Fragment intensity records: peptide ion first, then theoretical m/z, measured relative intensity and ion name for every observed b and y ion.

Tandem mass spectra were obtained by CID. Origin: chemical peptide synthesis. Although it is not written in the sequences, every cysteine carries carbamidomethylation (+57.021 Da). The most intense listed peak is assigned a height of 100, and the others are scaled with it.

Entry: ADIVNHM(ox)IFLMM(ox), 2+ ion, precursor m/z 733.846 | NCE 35
297.094 39 "y2"
300.155 1 "b3"
399.224 2 "b4"
410.178 26 "y3"
455.726 2 "b8^2"
477.716 2 "y7^2"
513.267 2 "b5"
529.260 5 "b9^2"
534.737 1 "y8^2"
557.246 42 "y4"
584.272 5 "y9^2"
585.802 26 "b10^2"
640.814 7 "y10^2"
650.326 5 "b6"
651.323 17 "b11^2"
670.330 6 "y5"
698.327 7 "y11^2"
797.361 5 "b7"
817.366 5 "y6"
910.445 58 "b8"
954.425 6 "y7"
1057.514 61 "b9"
1068.468 8 "y8"
1167.536 4 "y9"
1170.598 100 "b10"
1301.638 51 "b11"

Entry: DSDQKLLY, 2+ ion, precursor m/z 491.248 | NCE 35
182.081 52 "y1"
203.066 3 "b2"
295.165 13 "y2"
318.093 2 "b3"
344.169 1 "b6^2"
390.219 3 "y6^2"
400.711 22 "b7^2"
408.249 2 "y3"
433.735 2 "y7^2"
446.152 4 "b4"
536.344 5 "y4"
574.247 3 "b5"
664.403 4 "y5"
687.331 19 "b6"
779.430 9 "y6"
800.415 100 "b7"

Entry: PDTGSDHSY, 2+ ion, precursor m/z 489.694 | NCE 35
182.081 22 "y1"
213.087 26 "b2"
269.113 22 "y2"
314.135 13 "b3"
355.641 13 "b7^2"
371.156 100 "b4"
399.157 87 "b8^2"
406.172 13 "y3"
458.188 13 "b5"
573.215 4 "b6"
608.231 9 "y5"
665.253 17 "y6"
710.274 22 "b7"
766.300 52 "y7"
881.327 22 "y8"

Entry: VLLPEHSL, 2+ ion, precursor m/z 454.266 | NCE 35
213.160 58 "b2"
291.648 1 "y5^2"
326.244 39 "b3"
348.190 25 "y6^2"
404.732 1 "y7^2"
423.297 1 "b4"
582.288 100 "y5"
695.372 77 "y6"
808.456 2 "y7"

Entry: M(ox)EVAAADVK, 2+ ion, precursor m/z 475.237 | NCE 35
147.113 3 "y1"
246.181 50 "y2"
277.085 30 "b2"
361.208 7 "y3"
376.154 67 "b3"
432.245 16 "y4"
447.191 13 "b4"
503.282 25 "y5"
518.228 7 "b5"
574.320 100 "y6"
589.265 5 "b6"
673.388 72 "y7"
704.292 49 "b7"
802.430 6 "y8"
803.360 6 "b8"

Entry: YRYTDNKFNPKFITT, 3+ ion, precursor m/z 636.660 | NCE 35
221.113 5 "y2"
320.172 3 "b2"
471.227 3 "b7^2"
481.266 2 "y4"
483.235 1 "b3"
484.266 2 "y8^2"
544.762 34 "b8^2"
548.313 4 "y9^2"
584.283 9 "b4"
601.783 26 "b9^2"
605.335 67 "y10^2"
609.361 4 "y5"
650.309 4 "b10^2"
699.310 60 "b5"
706.413 27 "y6"
714.357 16 "b11^2"
787.891 14 "b12^2"
794.904 2 "y13^2"
813.353 10 "b6"
820.456 18 "y7"
844.433 100 "b13^2"
872.954 4 "y14^2"
894.957 64 "b14^2"
941.448 15 "b7"
967.525 10 "y8"
1202.559 1 "b9"

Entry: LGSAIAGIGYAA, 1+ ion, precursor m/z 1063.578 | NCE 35
381.177 2 "y4"
494.261 2 "y5"
513.303 5 "b6"
551.282 16 "y6"
570.325 22 "b7"
622.320 26 "y7"
683.409 50 "b8"
735.404 7 "y8"
740.430 14 "b9"
806.441 3 "y9"
893.473 3 "y10"
903.493 93 "b10"
950.494 3 "y11"
974.531 100 "b11"

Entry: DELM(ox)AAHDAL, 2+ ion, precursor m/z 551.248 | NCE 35
203.139 1 "y2"
245.077 14 "b2"
299.153 13 "y6^2"
318.166 2 "y3"
358.161 10 "b3"
372.671 7 "y7^2"
429.213 26 "y8^2"
450.182 19 "b8^2"
455.225 20 "y4"
485.700 100 "b9^2"
493.734 11 "y9^2"
505.196 18 "b4"
526.262 11 "y5"
576.233 6 "b5"
597.299 29 "y6"
647.271 14 "b6"
744.334 28 "y7"
784.329 7 "b7"
857.419 22 "y8"
899.356 7 "b8"
970.393 72 "b9"

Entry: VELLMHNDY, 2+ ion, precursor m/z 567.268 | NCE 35
182.081 19 "y1"
229.118 51 "b2"
297.108 6 "y2"
340.129 4 "y5^2"
342.202 30 "b3"
411.151 7 "y3"
453.213 12 "y7^2"
455.286 18 "b4"
476.731 51 "b8^2"
517.734 5 "y8^2"
548.210 30 "y4"
586.327 5 "b5"
679.250 52 "y5"
723.386 7 "b6"
792.334 46 "y6"
837.429 7 "b7"
905.419 100 "y7"
952.456 38 "b8"
1034.461 5 "y8"